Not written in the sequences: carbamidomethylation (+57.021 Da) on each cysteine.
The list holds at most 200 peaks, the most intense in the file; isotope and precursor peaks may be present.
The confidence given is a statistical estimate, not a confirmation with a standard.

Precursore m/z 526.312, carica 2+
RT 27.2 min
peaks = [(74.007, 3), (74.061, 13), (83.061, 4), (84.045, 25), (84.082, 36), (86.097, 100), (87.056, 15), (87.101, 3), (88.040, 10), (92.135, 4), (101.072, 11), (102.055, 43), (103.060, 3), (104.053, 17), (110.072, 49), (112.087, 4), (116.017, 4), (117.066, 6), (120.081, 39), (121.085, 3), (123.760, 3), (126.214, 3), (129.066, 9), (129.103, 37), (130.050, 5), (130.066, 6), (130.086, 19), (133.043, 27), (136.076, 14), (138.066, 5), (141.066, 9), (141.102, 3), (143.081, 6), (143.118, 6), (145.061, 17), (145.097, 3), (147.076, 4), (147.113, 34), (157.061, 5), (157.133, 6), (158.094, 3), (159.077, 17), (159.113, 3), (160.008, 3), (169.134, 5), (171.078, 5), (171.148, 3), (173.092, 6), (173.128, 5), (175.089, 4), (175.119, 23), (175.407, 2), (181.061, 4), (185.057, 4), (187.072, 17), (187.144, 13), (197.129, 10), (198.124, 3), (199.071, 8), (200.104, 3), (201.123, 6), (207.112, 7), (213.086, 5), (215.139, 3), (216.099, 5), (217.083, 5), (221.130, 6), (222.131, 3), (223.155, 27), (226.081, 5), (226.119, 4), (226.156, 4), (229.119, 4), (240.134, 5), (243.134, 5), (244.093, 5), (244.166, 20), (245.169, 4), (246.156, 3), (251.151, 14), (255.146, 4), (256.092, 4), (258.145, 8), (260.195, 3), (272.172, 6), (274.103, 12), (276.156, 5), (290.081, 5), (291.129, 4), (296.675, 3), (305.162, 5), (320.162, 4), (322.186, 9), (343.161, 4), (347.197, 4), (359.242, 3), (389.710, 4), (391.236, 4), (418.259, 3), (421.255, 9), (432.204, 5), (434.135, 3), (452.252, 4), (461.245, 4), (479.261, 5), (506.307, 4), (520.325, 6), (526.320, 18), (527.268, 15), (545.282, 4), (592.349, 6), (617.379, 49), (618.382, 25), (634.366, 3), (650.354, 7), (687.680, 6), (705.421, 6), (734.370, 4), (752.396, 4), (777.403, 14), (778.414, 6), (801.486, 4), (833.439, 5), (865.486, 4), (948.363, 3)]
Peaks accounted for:
147.113: y1
276.156: y2
347.197: y3
801.486: y7
251.151: b2
479.261: b4
240.134: b4(2+)
592.349: b5
296.675: b5(2+)
705.421: b6
129.103: y1-H2O
130.086: y1-NH3
258.145: y2-H2O
461.245: b4-H2O
223.155: a2
84.045: E-H2O immonium
84.082: K-NH3 immonium
86.097: L/I immonium
102.055: E immonium
110.072: H immonium
87.101: L/I immonium M+1
103.060: E immonium M+1
Peptide: HIEVILAEK
Assignment confidence: 65%
Other contenders: none of these, 35%
Observed mass: 1050.609 Da

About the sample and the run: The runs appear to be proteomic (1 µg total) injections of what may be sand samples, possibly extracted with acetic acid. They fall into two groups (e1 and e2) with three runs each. Protein cleavage by trypsin. The fragments were produced by HCD.